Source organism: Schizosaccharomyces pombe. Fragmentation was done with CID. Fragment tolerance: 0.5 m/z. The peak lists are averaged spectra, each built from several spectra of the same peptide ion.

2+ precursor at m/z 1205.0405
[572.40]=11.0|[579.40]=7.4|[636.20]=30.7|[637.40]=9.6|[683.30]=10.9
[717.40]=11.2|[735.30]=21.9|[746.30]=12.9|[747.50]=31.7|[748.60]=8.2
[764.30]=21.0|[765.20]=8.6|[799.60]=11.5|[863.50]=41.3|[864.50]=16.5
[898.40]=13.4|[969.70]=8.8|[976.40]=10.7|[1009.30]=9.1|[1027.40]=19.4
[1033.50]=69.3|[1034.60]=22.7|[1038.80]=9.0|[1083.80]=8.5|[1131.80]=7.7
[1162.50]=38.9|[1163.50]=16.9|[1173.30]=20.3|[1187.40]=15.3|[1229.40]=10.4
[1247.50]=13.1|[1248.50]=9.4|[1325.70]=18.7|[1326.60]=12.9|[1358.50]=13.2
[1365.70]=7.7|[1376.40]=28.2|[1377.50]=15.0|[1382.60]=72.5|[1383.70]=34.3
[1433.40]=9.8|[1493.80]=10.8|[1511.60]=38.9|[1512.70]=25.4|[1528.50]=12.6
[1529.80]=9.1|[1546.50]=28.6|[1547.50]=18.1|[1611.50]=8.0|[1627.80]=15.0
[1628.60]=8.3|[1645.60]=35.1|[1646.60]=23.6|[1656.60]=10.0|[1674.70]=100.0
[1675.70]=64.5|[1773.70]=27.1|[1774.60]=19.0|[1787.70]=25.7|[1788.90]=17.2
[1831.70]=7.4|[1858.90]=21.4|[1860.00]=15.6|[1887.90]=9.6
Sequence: GC[Carbamidomethyl]DAFAIYEGYEGLVQGGDM[Oxidation]IK
Estimated probability: 99%
Alternatives: nothing close
PTMs: carbamidomethylation on C2 and oxidation on M20 | Formula: C105H157N25O36S2 | Calculated monoisotopic mass: 2408.0664 Da | Intensity explained: 84% | Source protein: ATP-dependent 6-phosphofructokinase (pfk1, O42938) | Protein positions: 224-245 | Organism: Schizosaccharomyces pombe
Fragment assignments: 1674.70 is y15; 1382.60 is y13; 1033.50 is y10; 1675.70 is y15 13C; 863.50 is y8; 1162.50 is y11; 1511.60 is y14; 1645.60 is b15; 1383.70 is y13 13C; 747.50 is y14-H2O 2+; 636.20 is y6; 1546.50 is b14; 1376.40 is b12; 1773.70 is b16; 1787.70 is y16; 1512.70 is y14 13C; 1646.60 is b15 13C; 1034.60 is y10 13C; 735.30 is b7; 1858.90 is y17; 764.30 is y7; 1027.40 is b9; 1774.60 is b16 13C; 1325.70 is y12; 1547.50 is b14 13C; 1163.50 is y11 13C; 864.50 is y8 13C; 1860.00 is y17 13C; 1377.50 is b12 13C; 898.40 is b8; 1358.50 is b12-H2O; 1247.50 is b11; 746.30 is y7-H2O; 1326.60 is y12 13C; 1528.50 is b14-H2O; 976.40 is y9; 1229.40 is b11-H2O; 1433.40 is b13; 1887.90 is b18; 1248.50 is b11 13C; 1009.30 is b9-H2O; 765.20 is y7 13C; 1365.70 is y13-NH3; 579.40 is y5